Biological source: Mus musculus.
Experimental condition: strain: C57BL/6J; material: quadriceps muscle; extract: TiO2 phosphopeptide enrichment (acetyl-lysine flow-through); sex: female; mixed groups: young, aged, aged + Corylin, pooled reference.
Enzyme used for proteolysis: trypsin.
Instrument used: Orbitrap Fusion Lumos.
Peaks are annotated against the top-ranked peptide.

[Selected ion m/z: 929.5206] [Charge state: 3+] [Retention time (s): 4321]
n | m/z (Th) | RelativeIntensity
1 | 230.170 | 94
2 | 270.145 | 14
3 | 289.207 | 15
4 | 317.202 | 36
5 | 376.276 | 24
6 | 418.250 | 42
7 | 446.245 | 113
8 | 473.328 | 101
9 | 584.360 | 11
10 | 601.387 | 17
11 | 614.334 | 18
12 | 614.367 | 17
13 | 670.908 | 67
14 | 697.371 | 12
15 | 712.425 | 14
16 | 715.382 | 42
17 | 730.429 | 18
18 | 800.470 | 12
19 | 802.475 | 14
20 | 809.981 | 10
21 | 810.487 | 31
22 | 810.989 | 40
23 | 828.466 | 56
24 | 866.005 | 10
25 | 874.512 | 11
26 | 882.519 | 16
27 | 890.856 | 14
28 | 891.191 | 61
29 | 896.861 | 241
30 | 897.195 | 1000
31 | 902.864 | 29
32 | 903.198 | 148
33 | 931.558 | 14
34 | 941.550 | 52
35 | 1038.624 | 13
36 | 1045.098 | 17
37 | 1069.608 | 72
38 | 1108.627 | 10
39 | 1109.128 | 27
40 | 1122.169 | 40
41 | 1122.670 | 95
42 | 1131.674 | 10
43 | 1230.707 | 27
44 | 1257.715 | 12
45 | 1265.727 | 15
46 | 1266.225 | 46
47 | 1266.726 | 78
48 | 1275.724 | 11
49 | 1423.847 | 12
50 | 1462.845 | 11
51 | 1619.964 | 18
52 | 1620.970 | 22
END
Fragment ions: cleaved tag = 230.170 | int PAT = 270.145 | a1 = 289.207 | b1 = 317.202 | y1 = 376.276 | a2 = 418.250 | b2 = 446.245 | y2 = 473.328 | y3-NH3 = 584.360 | y3 = 601.387 | b4 = 614.334 | y8 2+ = 614.367 | y9 2+ = 670.908 | b5-H2O = 697.371 | y4-H2O = 712.425 | b5 = 715.382 | y4 = 730.429 | a6 = 800.470 | y12-H3PO4 2+ = 810.487 | y12-H3PO4 2+ iso1 = 810.989 | b6 = 828.466 | y13-H3PO4 2+ = 874.512 | p-H3PO4 3+ = 896.861 | b7 = 941.550 | b8 = 1069.608 | b18-H3PO4 2+ = 1108.627 | y18-H3PO4 2+ = 1122.169 | y18-H3PO4 2+ iso1 = 1122.670 | b10 = 1265.727 | y10-H3PO4 = 1423.847 | y12-H3PO4 = 1619.964 | y12-H3PO4 iso1 = 1620.970
Rank 1: [TMT6plex]-SEPATLLQPVT[Phospho]IREIVEQPK[TMT6plex]
Estimated confidence: 99%
Modified residues: a TMT 6/10/11-plex tag on the N-terminus, phosphorylation on T11 and a TMT 6/10/11-plex tag on K20 | Formula: C116[13C]8H211N28[15N]2O39P | Precursor error: +0.1 ppm | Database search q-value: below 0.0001 | Source protein: Myosin-binding protein C, fast-type (Mybpc2, Q5XKE0) | Residues: 815-834 | Protein's organism: Mus musculus | Precursor neutral mass: 2785.540 Da